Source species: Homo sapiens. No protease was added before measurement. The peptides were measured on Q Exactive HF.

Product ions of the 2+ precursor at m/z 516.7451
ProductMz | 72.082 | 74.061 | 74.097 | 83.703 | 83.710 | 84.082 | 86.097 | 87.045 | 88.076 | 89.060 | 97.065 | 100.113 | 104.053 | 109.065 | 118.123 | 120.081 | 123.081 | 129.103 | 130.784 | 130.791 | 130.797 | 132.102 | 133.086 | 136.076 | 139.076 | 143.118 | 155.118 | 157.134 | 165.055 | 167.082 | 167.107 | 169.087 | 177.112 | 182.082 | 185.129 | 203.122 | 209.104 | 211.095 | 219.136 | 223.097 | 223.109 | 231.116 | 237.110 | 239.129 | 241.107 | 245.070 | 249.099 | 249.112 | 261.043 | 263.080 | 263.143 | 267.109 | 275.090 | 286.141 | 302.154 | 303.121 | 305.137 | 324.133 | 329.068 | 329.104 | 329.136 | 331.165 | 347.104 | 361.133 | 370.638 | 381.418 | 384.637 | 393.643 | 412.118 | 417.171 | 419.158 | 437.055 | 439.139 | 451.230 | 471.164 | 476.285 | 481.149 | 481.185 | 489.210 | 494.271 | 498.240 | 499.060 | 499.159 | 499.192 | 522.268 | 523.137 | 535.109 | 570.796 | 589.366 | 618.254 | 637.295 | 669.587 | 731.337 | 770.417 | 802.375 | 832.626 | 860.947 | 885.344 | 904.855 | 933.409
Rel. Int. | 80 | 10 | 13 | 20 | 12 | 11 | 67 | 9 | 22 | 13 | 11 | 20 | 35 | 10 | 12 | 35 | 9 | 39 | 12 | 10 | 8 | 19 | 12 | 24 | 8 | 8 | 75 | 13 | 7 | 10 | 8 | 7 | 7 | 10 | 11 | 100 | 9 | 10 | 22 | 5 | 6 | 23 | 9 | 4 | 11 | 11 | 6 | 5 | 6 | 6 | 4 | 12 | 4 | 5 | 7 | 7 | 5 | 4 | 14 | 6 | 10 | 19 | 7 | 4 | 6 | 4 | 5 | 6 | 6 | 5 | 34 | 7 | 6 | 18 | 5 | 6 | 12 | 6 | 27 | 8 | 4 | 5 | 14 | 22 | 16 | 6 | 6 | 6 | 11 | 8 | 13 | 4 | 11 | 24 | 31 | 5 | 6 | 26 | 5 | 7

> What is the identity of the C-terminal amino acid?
That is phenylalanine (F).

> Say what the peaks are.
72.08 imm V | 86.10 imm L/I | 104.05 imm M | 120.08 imm F | 203.12 a(2) | 231.12 b(2) | 302.15 b(3) | 324.13 int HAD | 451.23 int AIEH | 489.21 y(4) | 618.25 y(5) | 731.34 y(6) | 802.38 y(7) | 933.41 y(8)

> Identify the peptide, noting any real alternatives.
{"VMAIEHADF": 0.99}

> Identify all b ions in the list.
b2 and b3.

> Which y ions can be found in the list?
y4, y5, y6, y7 and y8.